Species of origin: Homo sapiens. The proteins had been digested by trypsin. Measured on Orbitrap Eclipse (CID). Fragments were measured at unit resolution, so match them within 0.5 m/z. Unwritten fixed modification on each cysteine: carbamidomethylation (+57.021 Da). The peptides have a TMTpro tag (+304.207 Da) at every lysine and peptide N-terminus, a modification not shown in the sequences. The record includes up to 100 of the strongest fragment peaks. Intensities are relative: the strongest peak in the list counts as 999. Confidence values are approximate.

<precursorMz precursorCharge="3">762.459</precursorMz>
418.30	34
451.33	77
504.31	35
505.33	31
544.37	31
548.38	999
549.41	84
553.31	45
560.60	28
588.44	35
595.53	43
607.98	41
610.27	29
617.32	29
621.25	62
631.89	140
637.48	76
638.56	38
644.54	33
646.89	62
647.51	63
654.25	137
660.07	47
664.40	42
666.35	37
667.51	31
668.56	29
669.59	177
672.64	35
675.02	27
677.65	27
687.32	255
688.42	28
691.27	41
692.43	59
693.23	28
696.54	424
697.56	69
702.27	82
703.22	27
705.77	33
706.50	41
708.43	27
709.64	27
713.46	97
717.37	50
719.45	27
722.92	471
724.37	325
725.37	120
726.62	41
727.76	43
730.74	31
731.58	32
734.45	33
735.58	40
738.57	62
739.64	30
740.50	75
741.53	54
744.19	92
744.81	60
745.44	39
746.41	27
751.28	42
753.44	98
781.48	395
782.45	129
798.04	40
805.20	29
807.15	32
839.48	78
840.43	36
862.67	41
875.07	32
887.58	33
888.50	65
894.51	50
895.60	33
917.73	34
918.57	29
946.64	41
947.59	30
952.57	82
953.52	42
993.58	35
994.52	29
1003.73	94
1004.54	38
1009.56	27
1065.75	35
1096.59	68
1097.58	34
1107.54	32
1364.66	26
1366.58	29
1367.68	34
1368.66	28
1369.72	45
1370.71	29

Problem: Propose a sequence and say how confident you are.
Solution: APAPVVLGSPVVLGPPVGQAR (secure, 99%)

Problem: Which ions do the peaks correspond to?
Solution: 696.54 b12 2+; 781.48 y8 or b14 2+; 724.37 y7; 687.32 b12-H2O 2+; 725.37 y7 isotope; 753.44 b13 2+; 744.19 b13-H2O 2+; 952.57 b7; 839.48 b6; 740.50 b5; 1096.59 b9; 894.51 y9; 953.52 b7 isotope; 840.43 b6 isotope; 993.58 y10; 1097.58 b9 isotope; 895.60 y9 isotope; 544.37 b3; 1009.56 b8

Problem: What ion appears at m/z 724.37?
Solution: m/z 724.37 represents y7, namely the last 7 residues (PPVGQAR), charge 1+.

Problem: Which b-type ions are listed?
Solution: b3, b5, b6, b7, b8, b9, b12 and b13.